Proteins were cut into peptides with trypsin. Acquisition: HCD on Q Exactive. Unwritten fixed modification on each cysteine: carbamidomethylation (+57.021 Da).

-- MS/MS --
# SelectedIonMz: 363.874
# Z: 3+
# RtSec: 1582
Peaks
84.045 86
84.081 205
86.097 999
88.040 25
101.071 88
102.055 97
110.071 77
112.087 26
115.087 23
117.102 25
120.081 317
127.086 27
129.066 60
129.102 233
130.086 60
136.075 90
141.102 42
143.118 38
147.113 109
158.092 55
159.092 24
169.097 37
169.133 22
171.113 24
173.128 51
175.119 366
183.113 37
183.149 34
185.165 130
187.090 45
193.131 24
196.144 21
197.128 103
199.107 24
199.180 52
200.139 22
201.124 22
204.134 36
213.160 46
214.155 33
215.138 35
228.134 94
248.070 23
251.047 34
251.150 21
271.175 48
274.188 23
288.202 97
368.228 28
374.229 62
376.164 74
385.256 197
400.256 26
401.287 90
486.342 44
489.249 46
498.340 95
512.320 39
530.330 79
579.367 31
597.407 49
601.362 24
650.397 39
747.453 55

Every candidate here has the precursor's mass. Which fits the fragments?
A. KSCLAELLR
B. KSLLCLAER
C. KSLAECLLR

KSCLAELLR, option A. Totals of matched b and y ions: 7 for A, 1 for B and 4 for C.

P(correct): 99%
Fragment annotation: 175.119 (y1); 288.202 (y2); 401.287 (y3); 530.330 (y4); 601.362 (y5); 376.164 (b3); 489.249 (b4); 158.092 (y1-NH3); 271.175 (y2-NH3); 512.320 (y4-H2O); 199.107 (b2-NH3); 84.045 (imm E-H2O); 84.081 (imm K-NH3); 86.097 (imm L/I); 102.055 (imm E); 112.087 (imm R-NH3)